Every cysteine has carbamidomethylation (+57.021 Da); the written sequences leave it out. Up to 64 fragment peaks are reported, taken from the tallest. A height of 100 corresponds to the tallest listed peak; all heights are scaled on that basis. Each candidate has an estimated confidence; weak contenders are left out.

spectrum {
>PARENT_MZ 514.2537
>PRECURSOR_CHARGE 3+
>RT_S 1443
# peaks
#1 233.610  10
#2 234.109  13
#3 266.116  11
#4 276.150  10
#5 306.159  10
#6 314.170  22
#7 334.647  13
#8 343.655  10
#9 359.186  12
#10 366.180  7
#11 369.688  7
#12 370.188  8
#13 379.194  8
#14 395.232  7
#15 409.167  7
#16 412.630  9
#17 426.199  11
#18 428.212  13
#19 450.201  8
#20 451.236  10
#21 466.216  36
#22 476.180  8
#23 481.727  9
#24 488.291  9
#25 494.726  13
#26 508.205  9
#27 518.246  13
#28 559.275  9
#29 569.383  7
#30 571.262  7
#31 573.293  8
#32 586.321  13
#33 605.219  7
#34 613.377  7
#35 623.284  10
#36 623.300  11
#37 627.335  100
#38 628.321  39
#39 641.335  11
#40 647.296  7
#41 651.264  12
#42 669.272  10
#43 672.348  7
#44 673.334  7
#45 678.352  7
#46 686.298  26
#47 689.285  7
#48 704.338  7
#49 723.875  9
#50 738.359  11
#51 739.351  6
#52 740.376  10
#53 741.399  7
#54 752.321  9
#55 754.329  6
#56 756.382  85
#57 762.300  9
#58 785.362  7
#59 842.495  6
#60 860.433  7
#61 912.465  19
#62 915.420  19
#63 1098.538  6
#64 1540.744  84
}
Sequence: RGHDYGVEIAHMR
Confidence: confident
Other possibilities: nothing close
Modifications: none
Elemental formula: C65H101N23O19S
Monoisotopic mass: 1539.7365 Da
Precursor error: +1.8 ppm
Backbone bonds with an ion: 7 of 12
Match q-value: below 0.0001
Protein: Isoaspartyl peptidase (CCNA_00096, A0A0H3C578)
Residues: 18-30
Taxon: Caulobacter vibrioides
Measured neutral mass: 1539.739 Da
Residues the ladder does not order: R1-D4, I9-A10, M12-R13
Explained peaks: 233.610 = b4^2+, 306.159 = y2, 314.170 = y5^2+, 334.647 = b6-H2O^2+, 343.655 = b6^2+, 369.688 = y6-H2O^2+, 370.188 = y6-NH3^2+, 426.199 = y3-NH3, 466.216 = b4, 627.335 = y5, 669.272 = b6-NH3, 686.298 = b6, 738.359 = y6-H2O, 739.351 = y6-NH3, 756.382 = y6, 785.362 = b7, 912.465 = y8, 1098.538 = b10, 1540.744 = prec

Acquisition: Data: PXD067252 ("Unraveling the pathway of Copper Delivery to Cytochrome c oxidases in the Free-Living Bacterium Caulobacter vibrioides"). The specimen is from Caulobacter vibrioides NA1000. Recorded for this sample: strain: NA1000; material: whole cells. Protease: trypsin. What were the spectra measured on? timsTOF Pro.